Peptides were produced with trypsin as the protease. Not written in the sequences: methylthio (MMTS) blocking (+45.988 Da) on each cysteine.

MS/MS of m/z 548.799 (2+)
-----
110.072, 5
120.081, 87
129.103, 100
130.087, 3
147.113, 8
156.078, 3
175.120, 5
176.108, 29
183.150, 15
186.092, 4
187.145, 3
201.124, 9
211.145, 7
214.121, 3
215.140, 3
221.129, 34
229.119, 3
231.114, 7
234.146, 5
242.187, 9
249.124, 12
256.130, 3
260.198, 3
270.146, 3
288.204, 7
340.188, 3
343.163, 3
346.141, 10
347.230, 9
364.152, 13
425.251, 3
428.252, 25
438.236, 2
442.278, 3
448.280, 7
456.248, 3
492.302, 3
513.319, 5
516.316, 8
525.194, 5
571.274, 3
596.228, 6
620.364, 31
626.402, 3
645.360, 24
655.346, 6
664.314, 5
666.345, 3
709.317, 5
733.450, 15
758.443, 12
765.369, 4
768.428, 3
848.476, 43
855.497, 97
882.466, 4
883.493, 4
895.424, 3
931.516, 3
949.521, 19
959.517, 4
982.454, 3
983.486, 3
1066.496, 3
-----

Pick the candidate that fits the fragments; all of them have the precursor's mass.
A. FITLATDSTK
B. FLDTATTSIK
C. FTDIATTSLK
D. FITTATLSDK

C
The b and y ions that match come to 2 for A, 6 for B, 10 for C and 2 for D.

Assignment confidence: 0.99
Explained peaks: 147.113 (y1), 260.198 (y2), 347.230 (y3), 448.280 (y4), 620.364 (y6), 733.450 (y7), 848.476 (y8), 949.521 (y9), 249.124 (b2), 364.152 (b3), 129.103 (y1-18), 130.087 (y1-17), 242.187 (y2-18), 931.516 (y9-18), 231.114 (b2-18), 346.141 (b3-18), 221.129 (a2), 120.081 (imm. F)